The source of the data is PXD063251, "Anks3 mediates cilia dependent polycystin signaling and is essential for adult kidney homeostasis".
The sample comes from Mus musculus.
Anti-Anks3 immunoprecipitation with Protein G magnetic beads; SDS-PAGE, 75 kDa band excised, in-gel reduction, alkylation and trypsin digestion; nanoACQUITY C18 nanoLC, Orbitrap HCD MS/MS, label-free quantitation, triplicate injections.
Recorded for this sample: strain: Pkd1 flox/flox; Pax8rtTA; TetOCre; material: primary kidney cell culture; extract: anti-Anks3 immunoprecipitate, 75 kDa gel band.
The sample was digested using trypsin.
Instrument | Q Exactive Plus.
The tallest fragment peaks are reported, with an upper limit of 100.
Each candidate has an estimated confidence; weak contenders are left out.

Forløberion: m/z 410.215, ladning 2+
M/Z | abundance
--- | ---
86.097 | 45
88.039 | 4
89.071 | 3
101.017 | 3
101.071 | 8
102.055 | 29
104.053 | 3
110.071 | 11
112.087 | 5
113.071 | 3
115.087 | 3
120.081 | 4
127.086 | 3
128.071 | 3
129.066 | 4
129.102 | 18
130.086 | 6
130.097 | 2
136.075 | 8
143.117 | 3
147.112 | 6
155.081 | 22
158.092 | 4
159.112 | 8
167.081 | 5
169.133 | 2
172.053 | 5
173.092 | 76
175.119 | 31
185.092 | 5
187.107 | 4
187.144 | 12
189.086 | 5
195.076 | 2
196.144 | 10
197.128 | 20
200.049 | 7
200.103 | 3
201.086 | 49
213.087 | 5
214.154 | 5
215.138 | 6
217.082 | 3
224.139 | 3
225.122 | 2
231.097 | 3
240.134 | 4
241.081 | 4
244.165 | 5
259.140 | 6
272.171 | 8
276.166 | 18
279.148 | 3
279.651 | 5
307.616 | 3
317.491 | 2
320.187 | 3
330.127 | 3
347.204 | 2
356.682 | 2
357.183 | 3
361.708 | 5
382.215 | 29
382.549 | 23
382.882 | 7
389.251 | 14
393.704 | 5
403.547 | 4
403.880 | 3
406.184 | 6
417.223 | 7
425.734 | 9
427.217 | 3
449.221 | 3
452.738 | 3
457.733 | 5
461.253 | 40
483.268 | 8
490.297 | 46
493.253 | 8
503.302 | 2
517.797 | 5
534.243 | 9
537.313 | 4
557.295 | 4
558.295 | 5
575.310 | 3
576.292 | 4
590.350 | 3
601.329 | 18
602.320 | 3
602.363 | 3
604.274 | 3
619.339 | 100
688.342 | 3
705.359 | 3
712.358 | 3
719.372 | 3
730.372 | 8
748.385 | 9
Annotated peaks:
175.119: y1 +R
276.166: y2 +T
389.251: y3 +L
490.297: y4 +T
619.339: y5 +E
748.385: y6 +E
201.086: b2 +AE
330.127: b3 +E
158.092: y1-17
259.140: y2-17
601.329: y5-18
730.372: y6-18
173.092: a2
187.144: internal TL-28
197.128: internal TL-18
213.087: internal ET-18
215.138: internal TL
231.097: internal ET
86.097: L/I immonium
102.055: E immonium
112.087: R-17 immonium
Best candidate: AEETLTR
Estimated probability: 99%
Runners-up: none
Modifications: none
Molecular formula: C33H58N10O14
Share of listed intensity explained: 53%
Bonds covered: 6 of 6
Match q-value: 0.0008
Protein match: ATP-dependent RNA helicase DDX50 (Ddx50, Q99MJ9)
Location: 123-129
Organism: Mus musculus
Measured neutral mass: 818.415 Da
Residues the ladder does not order: none